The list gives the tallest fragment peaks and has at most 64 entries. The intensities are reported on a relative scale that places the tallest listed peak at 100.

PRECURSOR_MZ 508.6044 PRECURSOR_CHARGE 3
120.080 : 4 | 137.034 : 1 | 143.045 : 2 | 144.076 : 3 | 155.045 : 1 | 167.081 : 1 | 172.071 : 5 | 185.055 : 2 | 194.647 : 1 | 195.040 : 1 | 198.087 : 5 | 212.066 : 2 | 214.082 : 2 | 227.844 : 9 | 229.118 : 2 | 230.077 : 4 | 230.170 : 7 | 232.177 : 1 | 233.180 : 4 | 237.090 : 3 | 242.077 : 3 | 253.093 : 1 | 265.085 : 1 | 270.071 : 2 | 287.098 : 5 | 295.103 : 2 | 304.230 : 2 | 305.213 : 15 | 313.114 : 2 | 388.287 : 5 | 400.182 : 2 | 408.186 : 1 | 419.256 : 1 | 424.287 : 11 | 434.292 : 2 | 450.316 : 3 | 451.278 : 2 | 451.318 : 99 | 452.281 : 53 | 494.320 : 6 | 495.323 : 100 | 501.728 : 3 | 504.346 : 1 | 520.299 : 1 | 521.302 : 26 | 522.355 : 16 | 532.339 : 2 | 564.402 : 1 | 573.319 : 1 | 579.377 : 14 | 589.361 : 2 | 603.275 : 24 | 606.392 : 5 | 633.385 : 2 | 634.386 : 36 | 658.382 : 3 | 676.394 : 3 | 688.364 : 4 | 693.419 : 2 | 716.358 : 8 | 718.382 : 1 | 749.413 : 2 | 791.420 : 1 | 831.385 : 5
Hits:
1. (tmtpro)-FC(triox)LDNGAK(tmtpro), 0.90
Mass error: -2.2 ppm; Explained intensity: 53%; Species: Homo sapiens; Precursor neutral mass: 1522.791 Da; Residues whose order the peaks leave open: none
Identified fragments:
120.080 : 4 <imm. F> | 137.034 : 1 <?> | 143.045 : 2 <?> | 144.076 : 3 <int NG-CO> | 155.045 : 1 <?> | 167.081 : 1 <?> | 172.071 : 5 <int NG> | 185.055 : 2 <?> | 194.647 : 1 <?> | 195.040 : 1 <?> | 198.087 : 5 <?> | 212.066 : 2 <?> | 214.082 : 2 <?> | 227.844 : 9 <?> | 229.118 : 2 <int LD> | 230.077 : 4 <int DN> | 230.170 : 7 <?> | 232.177 : 1 <?> | 233.180 : 4 <?> | 237.090 : 3 <int C(triox)L-CO> | 242.077 : 3 <?> | 253.093 : 1 <?> | 265.085 : 1 <int C(triox)L> | 270.071 : 2 <?> | 287.098 : 5 <int DNG> | 295.103 : 2 <?> | 304.230 : 2 <?> | 305.213 : 15 <whole tag> | 313.114 : 2 <?> | 388.287 : 5 <?> | 400.182 : 2 <int LDNG> | 408.186 : 1 <?> | 419.256 : 1 <?> | 424.287 : 11 <a1> | 434.292 : 2 <y1-NH3> | 450.316 : 3 <?> | 451.278 : 2 <?> | 451.318 : 99 <y1> | 452.281 : 53 <b1> | 494.320 : 6 <?> | 495.323 : 100 <?> | 501.728 : 3 <?> | 504.346 : 1 <y2-H2O> | 520.299 : 1 <?> | 521.302 : 26 <?> | 522.355 : 16 <y2> | 532.339 : 2 <?> | 564.402 : 1 <?> | 573.319 : 1 <?> | 579.377 : 14 <y3> | 589.361 : 2 <?> | 603.275 : 24 <b2> | 606.392 : 5 <?> | 633.385 : 2 <?> | 634.386 : 36 <?> | 658.382 : 3 <?> | 676.394 : 3 <y4-NH3> | 688.364 : 4 <a3> | 693.419 : 2 <y4> | 716.358 : 8 <b3> | 718.382 : 1 <?> | 749.413 : 2 <?> | 791.420 : 1 <y5-NH3> | 831.385 : 5 <b4>

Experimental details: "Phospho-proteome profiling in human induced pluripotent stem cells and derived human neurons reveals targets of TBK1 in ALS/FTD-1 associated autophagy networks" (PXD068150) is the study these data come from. The sample originates from Homo sapiens. Experimental condition: method: TMTpro 18-plex, Orbitrap HCD MS2. The sample was digested using trypsin. Ions fragmented via HCD.